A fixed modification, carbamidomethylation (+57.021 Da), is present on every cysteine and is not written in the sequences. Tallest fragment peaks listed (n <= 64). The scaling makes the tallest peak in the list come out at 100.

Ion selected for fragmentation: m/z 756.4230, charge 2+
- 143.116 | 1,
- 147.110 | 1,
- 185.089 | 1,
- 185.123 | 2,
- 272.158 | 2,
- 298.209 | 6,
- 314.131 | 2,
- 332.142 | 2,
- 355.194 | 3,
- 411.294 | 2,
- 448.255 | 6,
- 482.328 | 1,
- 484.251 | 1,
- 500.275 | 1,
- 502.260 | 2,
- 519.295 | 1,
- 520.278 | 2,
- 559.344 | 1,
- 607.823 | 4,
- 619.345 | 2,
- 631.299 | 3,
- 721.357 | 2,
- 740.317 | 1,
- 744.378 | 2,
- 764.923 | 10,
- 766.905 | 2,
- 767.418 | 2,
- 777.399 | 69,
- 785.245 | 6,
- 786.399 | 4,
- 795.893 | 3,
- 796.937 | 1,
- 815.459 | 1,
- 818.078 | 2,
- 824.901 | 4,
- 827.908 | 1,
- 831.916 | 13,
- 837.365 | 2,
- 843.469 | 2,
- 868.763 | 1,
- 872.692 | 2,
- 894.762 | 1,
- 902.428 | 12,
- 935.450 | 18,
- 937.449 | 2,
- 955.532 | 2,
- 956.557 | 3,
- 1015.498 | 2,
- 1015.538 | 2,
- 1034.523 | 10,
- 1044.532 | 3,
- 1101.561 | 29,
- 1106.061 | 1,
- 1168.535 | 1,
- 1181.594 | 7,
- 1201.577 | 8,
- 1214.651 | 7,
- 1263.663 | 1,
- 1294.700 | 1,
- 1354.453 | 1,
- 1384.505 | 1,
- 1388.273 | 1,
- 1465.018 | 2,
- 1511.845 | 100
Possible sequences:
1. ALIIGGGDGGAAGELLK | 90%
Matched intensity: 39%
Cleavages seen: 6 of 16
Organism: Cuniculiplasma divulgatum
What each peak is: y1 at 147.110, b3 at 298.209, b4 at 411.294, y5 at 559.344, y14++ at 607.823, y9 at 815.459, y12 at 1044.532, y13 at 1101.561, y14 at 1214.651, parent at 1511.845

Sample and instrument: organism=Cuniculiplasma divulgatum. The study asks how the acidophilic archaeon Cuniculiplasma divulgatum responds to a short cold shock. Triplicate exponential cultures grown at 37 °C were split; one half was placed at 0 °C for 3 h while the other half stayed at 37 °C, and intracellular proteomes were compared by label-free quantification. The sample: strain: S5 (JCM 30642T); material: cells; medium: modified DSMZ medium 88. Digestion: trypsin.